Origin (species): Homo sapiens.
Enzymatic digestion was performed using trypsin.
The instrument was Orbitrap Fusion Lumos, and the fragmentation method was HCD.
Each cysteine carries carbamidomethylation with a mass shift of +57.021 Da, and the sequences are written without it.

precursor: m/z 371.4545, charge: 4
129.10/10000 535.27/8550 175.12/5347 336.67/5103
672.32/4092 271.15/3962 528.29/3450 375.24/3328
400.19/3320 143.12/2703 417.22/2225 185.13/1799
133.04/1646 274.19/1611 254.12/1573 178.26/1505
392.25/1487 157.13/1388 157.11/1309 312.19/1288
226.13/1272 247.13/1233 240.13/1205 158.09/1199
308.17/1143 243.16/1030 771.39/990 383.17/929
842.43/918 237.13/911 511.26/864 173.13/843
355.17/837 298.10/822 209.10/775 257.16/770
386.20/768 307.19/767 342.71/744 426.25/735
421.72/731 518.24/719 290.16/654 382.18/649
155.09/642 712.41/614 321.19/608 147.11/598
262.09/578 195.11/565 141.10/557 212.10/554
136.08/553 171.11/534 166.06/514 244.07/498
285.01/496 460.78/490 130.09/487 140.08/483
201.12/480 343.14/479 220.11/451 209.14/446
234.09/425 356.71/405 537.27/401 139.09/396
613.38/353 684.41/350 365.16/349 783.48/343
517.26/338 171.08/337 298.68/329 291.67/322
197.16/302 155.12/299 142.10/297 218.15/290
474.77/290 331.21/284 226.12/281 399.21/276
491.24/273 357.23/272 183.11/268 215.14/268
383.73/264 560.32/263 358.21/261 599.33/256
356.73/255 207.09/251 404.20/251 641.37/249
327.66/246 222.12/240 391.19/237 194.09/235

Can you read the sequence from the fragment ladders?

Taking the precursor at m/z 371.4545 with its charge of 4+, we get a neutral mass of 1481.789 Da.

Reading the y ions from the C-terminus, with water plus a proton (19.018) as the start:
y1 175.12: +156.10 = R
y2 274.19: +99.07 = V
y3 375.24: +101.05 = T
y4 535.27: +160.03 = C(+57.02)
y5 672.32: +137.05 = H
y6 771.39: +99.07 = V
y7 842.43: +71.04 = A
Subtracting the last y ion from MH+: 640.37 = a gap, not read here

Reading from the N-terminal end, the b series starts at a proton (1.007):
b2 271.15: +270.14 = possibly N + R (order not shown)
b3 400.19: +129.04 = E
b4 528.29: +128.10 = K
b5 641.37: +113.08 = L/I
b6 712.41: +71.04 = A

Putting the steps together: [270.14 Da]EKLAVHCTVR. This is not a full sequence. L stands for leucine or isoleucine, which have the same mass.

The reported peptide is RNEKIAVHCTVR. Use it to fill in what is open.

RN accounts for the 270.14 gap (calc. 270.144).
Total: 1481.789 Da calculated, 1481.789 Da from the precursor.

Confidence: very strong, 99%
Fragment annotation: 175.12 is y(1), 274.19 is y(2), 375.24 is y(3), 535.27 is y(4), 672.32 is y(5), 336.67 is y(5) 2+, 771.39 is y(6), 386.20 is y(6) 2+, 842.43 is y(7), 421.72 is y(7) 2+, 271.15 is b(2), 400.19 is b(3), 528.29 is b(4), 641.37 is b(5), 321.19 is b(5) 2+, 712.41 is b(6), 356.71 is b(6) 2+, 474.77 is b(8) 2+, 157.11 is y(1)-H2O, 158.09 is y(1)-NH3, 257.16 is y(2)-NH3, 357.23 is y(3)-H2O, 358.21 is y(3)-NH3, 517.26 is y(4)-H2O, 518.24 is y(4)-NH3, 327.66 is y(5)-H2O 2+, 254.12 is b(2)-NH3, 382.18 is b(3)-H2O, 383.17 is b(3)-NH3, 511.26 is b(4)-NH3, 312.19 is b(5)-H2O 2+, 243.16 is a(2), 613.38 is a(5), 684.41 is a(6), 143.12 is int. AV-CO, 157.13 is int. IA-CO, 171.11 is int. AV, 173.13 is int. TV-CO, 183.11 is int. TV-H2O, 185.13 is int. IA, 201.12 is int. TV, 209.14 is int. VH-CO, 234.09 is int. CT-CO, 237.13 is int. VH, 244.07 is int. CT-H2O, 262.09 is int. CT, 298.10 is int. HC, 308.17 is int. AVH, 133.04 is immonium C(cam)